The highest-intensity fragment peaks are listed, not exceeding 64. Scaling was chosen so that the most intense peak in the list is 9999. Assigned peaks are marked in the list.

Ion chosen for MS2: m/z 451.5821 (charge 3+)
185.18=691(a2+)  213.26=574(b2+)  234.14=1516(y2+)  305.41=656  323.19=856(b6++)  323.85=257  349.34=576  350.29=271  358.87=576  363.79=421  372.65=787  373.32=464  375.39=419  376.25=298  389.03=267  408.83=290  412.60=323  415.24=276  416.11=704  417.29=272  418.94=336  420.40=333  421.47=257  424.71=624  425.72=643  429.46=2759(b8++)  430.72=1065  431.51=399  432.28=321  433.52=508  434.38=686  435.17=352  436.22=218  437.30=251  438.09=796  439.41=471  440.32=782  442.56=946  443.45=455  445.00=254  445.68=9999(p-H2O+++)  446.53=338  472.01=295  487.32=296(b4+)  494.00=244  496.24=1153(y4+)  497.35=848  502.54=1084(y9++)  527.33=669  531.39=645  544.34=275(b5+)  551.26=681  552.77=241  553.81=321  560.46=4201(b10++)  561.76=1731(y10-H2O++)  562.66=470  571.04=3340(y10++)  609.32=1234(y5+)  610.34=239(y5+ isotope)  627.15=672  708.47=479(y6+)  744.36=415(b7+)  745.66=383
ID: VLHHGTVLFN[Deamidated]SK (high)
Calculated mass: 1351.7248 Da | Share of listed intensity explained: 58% | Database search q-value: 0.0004 | Neutral mass: 1351.724 Da

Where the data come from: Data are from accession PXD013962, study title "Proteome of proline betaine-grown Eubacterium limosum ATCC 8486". In terms of species, the sample is from Eubacterium limosum. The sample: strain: ATCC 8486; material: cells; medium: defined medium with 50 mM proline betaine; treatment: growth substrate proline betaine. Digest: trypsin. Data were collected on Orbitrap Fusion. Low-resolution MS/MS; allow 0.5 m/z on fragment masses.